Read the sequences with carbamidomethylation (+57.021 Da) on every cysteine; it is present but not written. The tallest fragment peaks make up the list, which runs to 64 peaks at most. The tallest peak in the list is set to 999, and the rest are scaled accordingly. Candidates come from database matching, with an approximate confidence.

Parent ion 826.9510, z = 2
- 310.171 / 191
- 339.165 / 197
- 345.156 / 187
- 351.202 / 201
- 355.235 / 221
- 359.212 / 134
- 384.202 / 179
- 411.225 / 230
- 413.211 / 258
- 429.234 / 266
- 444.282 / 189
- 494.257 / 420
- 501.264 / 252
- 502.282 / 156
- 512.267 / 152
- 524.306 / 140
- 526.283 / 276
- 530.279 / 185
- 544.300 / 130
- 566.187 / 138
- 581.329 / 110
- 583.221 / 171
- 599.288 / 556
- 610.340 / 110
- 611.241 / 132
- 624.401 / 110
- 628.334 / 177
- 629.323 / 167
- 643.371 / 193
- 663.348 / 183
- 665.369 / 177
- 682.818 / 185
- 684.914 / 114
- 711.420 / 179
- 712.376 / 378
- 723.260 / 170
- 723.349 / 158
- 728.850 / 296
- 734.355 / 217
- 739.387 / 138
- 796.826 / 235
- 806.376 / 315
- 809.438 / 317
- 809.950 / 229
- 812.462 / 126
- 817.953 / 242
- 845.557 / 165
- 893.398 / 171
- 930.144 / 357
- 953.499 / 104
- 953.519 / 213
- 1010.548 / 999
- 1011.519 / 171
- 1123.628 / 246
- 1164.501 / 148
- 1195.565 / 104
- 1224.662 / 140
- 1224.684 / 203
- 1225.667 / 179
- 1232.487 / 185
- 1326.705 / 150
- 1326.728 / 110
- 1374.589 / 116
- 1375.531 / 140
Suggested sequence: DLVTTLGGALLWLSGH - good, 90%
Mods: none
Monoisotopic mass: 1651.8934 Da
Mass error: -3.6 ppm
Intensity explained: 35%
Bonds covered: 7 of 15
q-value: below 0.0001
From protein: Thymidine phosphorylase (TYMP, P19971)
Species: Homo sapiens
Observed mass: 1651.887 Da
Specificity: one end was not made by the enzyme
Residues whose order the peaks leave open: D1-T4, G8-L10, L13-H16
Annotated peaks:
b_3-H2O 310.17
int(GALL) 355.24
b_4-H2O 411.23
y_4 413.21
b_4 429.23
b_5-H2O 512.27
b_5 530.28
y_5 599.29
b_6 643.37
y_6 712.38
b_8-H2O 739.39
precursor-H2O 2+ 817.95
y_9 953.52
y_10 1010.55
y_11 1123.63
y_12 1224.68

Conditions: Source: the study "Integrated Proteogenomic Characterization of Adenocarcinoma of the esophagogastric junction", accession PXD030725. This sample is of Homo sapiens origin. Conditions of this sample: material: esophagogastric junction tissue. Protease used: trypsin. Which instrument? autoflex.